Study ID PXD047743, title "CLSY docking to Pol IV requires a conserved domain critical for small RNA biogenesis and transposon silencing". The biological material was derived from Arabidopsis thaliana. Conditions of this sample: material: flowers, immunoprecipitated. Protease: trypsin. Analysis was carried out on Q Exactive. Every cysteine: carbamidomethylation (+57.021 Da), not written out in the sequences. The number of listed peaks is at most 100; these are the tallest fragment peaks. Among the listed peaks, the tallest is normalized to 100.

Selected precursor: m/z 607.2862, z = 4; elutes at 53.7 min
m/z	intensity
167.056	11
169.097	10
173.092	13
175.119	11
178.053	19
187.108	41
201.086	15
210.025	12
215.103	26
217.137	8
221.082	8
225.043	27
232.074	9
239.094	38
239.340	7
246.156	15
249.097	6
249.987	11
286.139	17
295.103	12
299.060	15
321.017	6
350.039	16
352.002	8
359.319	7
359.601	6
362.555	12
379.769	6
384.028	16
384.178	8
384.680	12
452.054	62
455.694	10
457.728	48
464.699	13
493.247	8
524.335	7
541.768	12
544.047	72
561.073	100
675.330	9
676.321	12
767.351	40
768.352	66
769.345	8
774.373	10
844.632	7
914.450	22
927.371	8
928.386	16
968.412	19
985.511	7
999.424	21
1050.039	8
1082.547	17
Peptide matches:
1. AEAERNSQQQMAPAPAAHEFSR - 0.90
Mods: none; Error: -1.5 ppm; Explained intensity: 15%; Measured neutral mass: 2425.116 Da; Order not shown by the fragments: A1-E2, A3-A12, P15-A17, H18-S21
Peak identities: 457.728 y8²⁺; 914.450 y8; 1082.547 y10; 201.086 b2; 173.092 a2; 541.768 y10²⁺; 175.119 y1; 675.330 y5; 493.247 y9²⁺